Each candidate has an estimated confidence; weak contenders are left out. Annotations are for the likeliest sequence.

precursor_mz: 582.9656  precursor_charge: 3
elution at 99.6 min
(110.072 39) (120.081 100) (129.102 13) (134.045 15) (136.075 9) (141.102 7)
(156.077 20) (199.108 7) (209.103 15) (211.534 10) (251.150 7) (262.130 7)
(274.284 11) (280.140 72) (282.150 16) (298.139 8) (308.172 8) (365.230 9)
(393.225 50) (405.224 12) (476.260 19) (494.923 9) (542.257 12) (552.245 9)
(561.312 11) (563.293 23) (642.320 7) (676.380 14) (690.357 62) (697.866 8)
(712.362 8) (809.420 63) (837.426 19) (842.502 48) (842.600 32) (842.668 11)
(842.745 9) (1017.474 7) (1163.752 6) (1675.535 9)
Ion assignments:
* 134.045 = y1 +D
* 542.257 = y5
* 712.362 = y7 +AV
* 809.420 = y8 +P
* 280.140 = b3 +AAH
* 393.225 = b4 +L
* 561.312 = b6 +PA
* 690.357 = b7 +E
* 837.426 = b8 +F
* 262.130 = b3-H2O
* 365.230 = a4
* 199.108 = int. TP
* 209.103 = int. AH
* 251.150 = int. HL
* 298.139 = int. PAE
* 308.172 = int. AVH
* 405.224 = int. PAVH
* 476.260 = int. PAVHA
* 563.293 = int. PAVHAS
* 110.072 = imm(H)
* 120.081 = imm(F)
Suggested sequence: AAHLPAEFTPAVHASLD - firm, 99%
Modifications: none
Molecular formula: C79H119N21O24
Monoisotopic mass: 1745.8737 Da
Precursor error: +0.7 ppm
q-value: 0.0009
Source protein: Hemoglobin subunit alpha (HBA1, P69905)
Organism: Homo sapiens
Neutral mass: 1745.875 Da

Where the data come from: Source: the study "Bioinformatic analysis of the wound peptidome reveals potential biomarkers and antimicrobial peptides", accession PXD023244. Species: Homo sapiens. Conditions of this sample: material: wound fluid; method: Q Exactive HF-X, label free, data-dependent acquisition. Digestion: none; peptides measured without protease treatment.